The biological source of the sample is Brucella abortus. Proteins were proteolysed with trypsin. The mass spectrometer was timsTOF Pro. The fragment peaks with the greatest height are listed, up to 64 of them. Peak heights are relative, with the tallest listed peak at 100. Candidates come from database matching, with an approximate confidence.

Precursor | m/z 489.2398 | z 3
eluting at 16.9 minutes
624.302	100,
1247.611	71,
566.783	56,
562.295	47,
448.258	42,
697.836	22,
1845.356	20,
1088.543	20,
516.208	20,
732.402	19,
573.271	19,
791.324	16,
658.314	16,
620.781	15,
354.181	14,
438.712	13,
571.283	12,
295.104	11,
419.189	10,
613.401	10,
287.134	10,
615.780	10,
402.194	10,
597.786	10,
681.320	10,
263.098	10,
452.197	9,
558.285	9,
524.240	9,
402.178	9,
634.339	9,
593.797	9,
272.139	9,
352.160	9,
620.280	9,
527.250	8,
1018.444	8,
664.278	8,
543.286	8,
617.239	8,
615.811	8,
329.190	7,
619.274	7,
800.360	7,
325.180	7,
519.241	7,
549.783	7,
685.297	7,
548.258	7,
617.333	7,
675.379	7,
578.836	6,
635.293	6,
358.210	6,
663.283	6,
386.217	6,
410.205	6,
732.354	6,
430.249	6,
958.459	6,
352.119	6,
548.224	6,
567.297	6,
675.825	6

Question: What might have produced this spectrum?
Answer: AFDERDGINTATR (confident)

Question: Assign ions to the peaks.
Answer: [(624.302, "y11(2+)"), (1247.611, "y11"), (566.783, "y10(2+)"), (562.295, "y5"), (448.258, "y4"), (697.836, "y12(2+)"), (516.208, "internal DERD"), (732.402, "y7"), (791.324, "b7"), (287.134, "internal NTA"), (615.780, "y11-NH3(2+)"), (558.285, "y10-NH3(2+)"), (1018.444, "b9"), (329.190, "y3-H2O"), (619.274, "b5"), (675.379, "y6"), (430.249, "y4-H2O")]

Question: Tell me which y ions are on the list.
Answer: y4, y5, y6, y7, y10, y11 and y12.

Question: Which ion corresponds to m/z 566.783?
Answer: The signal at m/z 566.783 is annotated y10(2+): the last 10 residues (ERDGINTATR), charge 2+.

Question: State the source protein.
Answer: 2,3,4,5-tetrahydropyridine-2,6-dicarboxylate N-succinyltransferase (dapD, Q576T5), residues 16 to 28.